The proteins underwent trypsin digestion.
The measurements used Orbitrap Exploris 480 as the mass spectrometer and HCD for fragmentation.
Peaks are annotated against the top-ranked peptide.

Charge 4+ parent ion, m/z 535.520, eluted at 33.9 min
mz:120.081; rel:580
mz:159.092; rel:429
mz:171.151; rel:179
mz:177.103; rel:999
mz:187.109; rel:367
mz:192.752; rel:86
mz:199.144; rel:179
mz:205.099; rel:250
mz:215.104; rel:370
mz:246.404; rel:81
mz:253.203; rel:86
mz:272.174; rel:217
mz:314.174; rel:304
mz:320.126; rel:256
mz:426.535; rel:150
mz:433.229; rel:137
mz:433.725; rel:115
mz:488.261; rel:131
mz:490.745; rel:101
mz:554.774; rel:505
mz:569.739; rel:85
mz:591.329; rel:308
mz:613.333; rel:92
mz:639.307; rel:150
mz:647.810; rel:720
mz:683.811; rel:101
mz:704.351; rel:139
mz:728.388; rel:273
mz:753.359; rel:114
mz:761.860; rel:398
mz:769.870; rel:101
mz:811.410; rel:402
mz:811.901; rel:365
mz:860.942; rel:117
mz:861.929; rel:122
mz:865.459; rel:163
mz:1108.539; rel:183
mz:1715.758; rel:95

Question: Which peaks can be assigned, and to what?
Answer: y2 +PR 272.17, y5 +GYV 591.33, y6 +H 728.39, y7 +H 865.46, y7++ 433.23, y8++ +D 490.75, y10 +GA 1108.54, y10++ 554.77, y11++ +W 647.81, y12++ +I 704.35, y13++ +D 761.86, y14++ +V 811.41, y15++ +V 860.94, b2 +GF 205.10, b3 +D 320.13, y11-NH3++ 639.31, y13-NH3++ 753.36, a2 177.10, VV-CO internal 171.15, DV-CO internal 187.11, VV internal 199.14, DV internal 215.10, DVV internal 314.17, imm(F) 120.08, imm(W) 159.09

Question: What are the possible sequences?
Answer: GFDVVVDIWGADHHGYVPR
ID confidence: 0.99
Also possible: none found

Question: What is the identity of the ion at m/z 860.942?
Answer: You are looking at y15++ at m/z 860.942, which corresponds to the last 15 residues (VVDIWGADHHGYVPR), charge 2+.